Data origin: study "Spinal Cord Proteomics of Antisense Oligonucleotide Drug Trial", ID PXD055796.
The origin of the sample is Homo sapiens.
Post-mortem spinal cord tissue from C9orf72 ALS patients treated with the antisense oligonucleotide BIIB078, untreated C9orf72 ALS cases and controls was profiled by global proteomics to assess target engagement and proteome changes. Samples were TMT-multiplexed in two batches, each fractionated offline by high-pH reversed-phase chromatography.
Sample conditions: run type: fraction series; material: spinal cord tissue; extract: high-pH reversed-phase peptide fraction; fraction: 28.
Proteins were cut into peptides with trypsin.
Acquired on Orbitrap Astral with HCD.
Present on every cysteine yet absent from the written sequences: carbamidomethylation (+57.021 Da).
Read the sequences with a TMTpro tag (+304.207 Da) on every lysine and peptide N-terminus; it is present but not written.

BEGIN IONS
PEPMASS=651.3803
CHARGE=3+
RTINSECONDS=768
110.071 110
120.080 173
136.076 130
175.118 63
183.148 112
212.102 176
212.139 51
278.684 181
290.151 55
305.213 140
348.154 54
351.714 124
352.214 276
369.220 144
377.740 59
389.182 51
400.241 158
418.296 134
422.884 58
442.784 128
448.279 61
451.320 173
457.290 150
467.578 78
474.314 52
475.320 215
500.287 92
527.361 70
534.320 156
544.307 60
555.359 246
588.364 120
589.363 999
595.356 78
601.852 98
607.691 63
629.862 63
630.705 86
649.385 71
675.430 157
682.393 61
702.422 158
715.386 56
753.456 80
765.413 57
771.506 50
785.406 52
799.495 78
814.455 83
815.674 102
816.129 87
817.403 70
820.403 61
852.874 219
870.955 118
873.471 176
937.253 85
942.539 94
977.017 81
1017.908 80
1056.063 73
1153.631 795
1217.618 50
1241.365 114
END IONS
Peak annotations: y_1 +R = 175.118, y_3 +PP = 369.220, y_8 = 942.539, y_10 +PN = 1153.631, y_12^2 +PL = 682.393, b_2 +GL = 475.320, b_3 +N = 589.363, b_5 +PL = 799.495, a_5 = 771.506, internal-PSY = 348.154, Imm-Y = 136.076, whole tag = 305.213
Plausible peptides: {"GLNPLPNPSYLLPPR": "60%"}